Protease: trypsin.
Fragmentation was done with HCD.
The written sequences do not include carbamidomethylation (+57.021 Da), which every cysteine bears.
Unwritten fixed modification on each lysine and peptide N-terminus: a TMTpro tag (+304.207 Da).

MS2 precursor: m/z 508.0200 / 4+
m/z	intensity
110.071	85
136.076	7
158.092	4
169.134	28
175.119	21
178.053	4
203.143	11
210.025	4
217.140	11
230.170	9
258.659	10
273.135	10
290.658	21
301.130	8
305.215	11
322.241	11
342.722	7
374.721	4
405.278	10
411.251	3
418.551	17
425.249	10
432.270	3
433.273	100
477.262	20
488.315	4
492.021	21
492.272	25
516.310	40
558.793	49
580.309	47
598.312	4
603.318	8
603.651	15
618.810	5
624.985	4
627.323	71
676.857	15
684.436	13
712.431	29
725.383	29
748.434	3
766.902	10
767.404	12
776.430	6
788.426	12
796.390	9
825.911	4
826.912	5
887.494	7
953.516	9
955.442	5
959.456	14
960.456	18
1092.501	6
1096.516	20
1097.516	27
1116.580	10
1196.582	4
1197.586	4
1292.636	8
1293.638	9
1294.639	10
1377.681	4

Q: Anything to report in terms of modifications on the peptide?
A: Yes. To be listed: oxidation on M2.

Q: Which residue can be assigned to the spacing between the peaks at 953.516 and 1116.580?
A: The peaks are 163.064 apart, matching tyrosine (Y) with residue mass 163.063.

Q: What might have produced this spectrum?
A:
- QM[Oxidation]PVHYGCKER, 0.99

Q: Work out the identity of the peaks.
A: 110.071: Imm-H, 136.076: Imm-Y, 158.092: y1-NH3, 175.119: y1, 273.135: internal-HY-CO, 301.130: internal-HY, 305.215: cleaved tag, 405.278: a1, 418.551: y7³⁺, 433.273: b1, 477.262: y5²⁺, 492.021: p-CH4SO⁴⁺, 492.272: p-CH4SO⁴⁺ M+1, 516.310: b2-CH4SO, 558.793: y6²⁺, 580.309: b2, 618.810: y7-NH3²⁺, 627.323: y7²⁺, 676.857: y8²⁺, 712.431: b4-CH4SO, 725.383: y9²⁺, 748.434: a4, 776.430: b4, 953.516: y5, 1116.580: y6

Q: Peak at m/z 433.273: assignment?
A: You are looking at b1 at m/z 433.273, which corresponds to the first residue (Q), charge 1+.